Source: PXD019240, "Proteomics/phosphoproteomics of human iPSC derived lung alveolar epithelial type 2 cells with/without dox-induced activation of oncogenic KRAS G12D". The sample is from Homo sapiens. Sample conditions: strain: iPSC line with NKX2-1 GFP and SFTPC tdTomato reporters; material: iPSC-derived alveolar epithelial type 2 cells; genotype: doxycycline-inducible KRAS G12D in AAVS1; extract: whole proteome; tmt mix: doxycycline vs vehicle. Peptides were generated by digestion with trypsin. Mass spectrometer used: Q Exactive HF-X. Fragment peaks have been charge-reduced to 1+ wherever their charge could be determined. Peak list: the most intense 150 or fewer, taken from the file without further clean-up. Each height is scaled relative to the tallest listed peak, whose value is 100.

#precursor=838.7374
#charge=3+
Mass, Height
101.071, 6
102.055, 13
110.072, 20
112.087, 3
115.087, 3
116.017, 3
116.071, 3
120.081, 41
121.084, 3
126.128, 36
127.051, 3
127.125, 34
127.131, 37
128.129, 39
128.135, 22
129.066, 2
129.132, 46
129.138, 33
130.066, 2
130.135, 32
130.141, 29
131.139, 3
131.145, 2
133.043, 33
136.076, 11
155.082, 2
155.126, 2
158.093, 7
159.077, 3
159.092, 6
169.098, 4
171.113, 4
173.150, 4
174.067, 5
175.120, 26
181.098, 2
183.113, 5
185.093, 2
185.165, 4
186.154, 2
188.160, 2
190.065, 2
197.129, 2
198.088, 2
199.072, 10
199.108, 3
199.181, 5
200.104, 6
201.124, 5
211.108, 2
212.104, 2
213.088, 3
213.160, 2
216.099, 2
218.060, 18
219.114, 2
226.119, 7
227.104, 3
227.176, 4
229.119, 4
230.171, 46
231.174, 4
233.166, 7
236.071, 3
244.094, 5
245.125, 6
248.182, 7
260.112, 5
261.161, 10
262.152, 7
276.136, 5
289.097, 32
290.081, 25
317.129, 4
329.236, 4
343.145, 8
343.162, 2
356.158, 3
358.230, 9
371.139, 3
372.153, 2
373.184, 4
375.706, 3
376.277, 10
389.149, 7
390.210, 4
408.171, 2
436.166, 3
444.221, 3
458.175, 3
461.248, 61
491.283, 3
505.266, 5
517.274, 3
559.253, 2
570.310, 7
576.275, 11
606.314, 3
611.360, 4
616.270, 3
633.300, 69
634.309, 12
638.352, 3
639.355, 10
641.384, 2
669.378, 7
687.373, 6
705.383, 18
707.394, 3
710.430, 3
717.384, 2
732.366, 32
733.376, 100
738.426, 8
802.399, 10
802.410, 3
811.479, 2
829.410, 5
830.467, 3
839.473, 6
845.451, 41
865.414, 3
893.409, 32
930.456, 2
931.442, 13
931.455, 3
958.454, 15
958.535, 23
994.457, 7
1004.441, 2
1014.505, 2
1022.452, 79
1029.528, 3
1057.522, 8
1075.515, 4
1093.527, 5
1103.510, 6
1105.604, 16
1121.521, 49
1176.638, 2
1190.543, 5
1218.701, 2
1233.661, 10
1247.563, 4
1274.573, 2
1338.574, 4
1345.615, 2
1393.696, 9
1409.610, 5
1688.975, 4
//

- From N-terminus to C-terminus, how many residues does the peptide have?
  Peptide length = 20 residues.

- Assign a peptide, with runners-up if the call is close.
  (tmt)-QM(ox)EVC(cam)EVC(cam)GAFLIVGDAQSR - almost certain, 99%

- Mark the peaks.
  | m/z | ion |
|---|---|
| 101.071 | imm Q |
| 102.055 | imm E |
| 112.087 | imm R-17 |
| 120.081 | imm F |
| 121.084 | imm F M+1 |
| 126.128 | reporter ion |
| 127.125 | reporter ion |
| 127.131 | reporter ion |
| 128.129 | reporter ion |
| 128.135 | reporter ion |
| 129.066 | internal GA |
| 129.132 | reporter ion |
| 129.138 | reporter ion |
| 130.135 | reporter ion |
| 130.141 | reporter ion |
| 131.139 | reporter ion |
| 131.145 | reporter ion |
| 133.043 | imm C(cam) |
| 158.093 | y1-17 |
| 175.120 | y1 |
| 185.165 | internal IV-28 |
| 190.065 | internal C(cam)G-28 |
| 198.088 | internal QS-18 |
| 199.181 | internal LI-28 |
| 200.104 | internal AQ |
| 201.124 | internal EV-28 |
| 211.108 | internal EV-18 |
| 213.160 | internal IV |
| 216.099 | internal QS |
| 218.060 | internal C(cam)G |
| 219.114 | internal AF |
| 227.176 | internal LI |
| 229.119 | internal EV |
| 230.171 | cleaved tag |
| 231.174 | cleaved tag M+1 |
| 233.166 | internal FL-28 |
| 244.094 | internal GDA |
| 245.125 | y2-17 |
| 261.161 | internal FL |
| 262.152 | y2 |
| 276.136 | internal GAF |
| 289.097 | internal C(cam)GA |
| 290.081 | internal C(cam)E |
| 317.129 | internal VC(cam)G |
| 343.162 | internal VGDA |
| 358.230 | b1 |
| 371.139 | internal EVC(cam)-18 |
| 372.153 | internal GDAQ |
| 373.184 | y3-17 |
| 389.149 | internal EVC(cam) |
| 390.210 | y3 |
| 436.166 | internal C(cam)GAF |
| 444.221 | y4-17 |
| 461.248 | y4 |
| 505.266 | b2 |
| 559.253 | y5-17 |
| 570.310 | b3-64 |
| 576.275 | y5 |
| 606.314 | a3 |
| 616.270 | y6-17 |
| 633.300 | y6 |
| 634.309 | y6 M+1 |
| 669.378 | b4-64 |
| 705.383 | a4 |
| 732.366 | y7 |
| 733.376 | b4 |
| 802.399 | y15-18(2+) |
| 829.410 | b5-64 |
| 845.451 | y8 |
| 865.414 | a5 |
| 893.409 | b5 |
| 958.454 | b6-64 |
| 958.535 | y9 |
| 994.457 | a6 |
| 1004.441 | b6-18 |
| 1022.452 | b6 |
| 1057.522 | b7-64 |
| 1093.527 | a7 |
| 1103.510 | b7-18 |
| 1105.604 | y10 |
| 1121.521 | b7 |
| 1176.638 | y11 |
| 1233.661 | y12 |
| 1274.573 | b9-64 |
| 1338.574 | b9 |
| 1345.615 | b10-64 |
| 1393.696 | y13 |
| 1409.610 | b10 |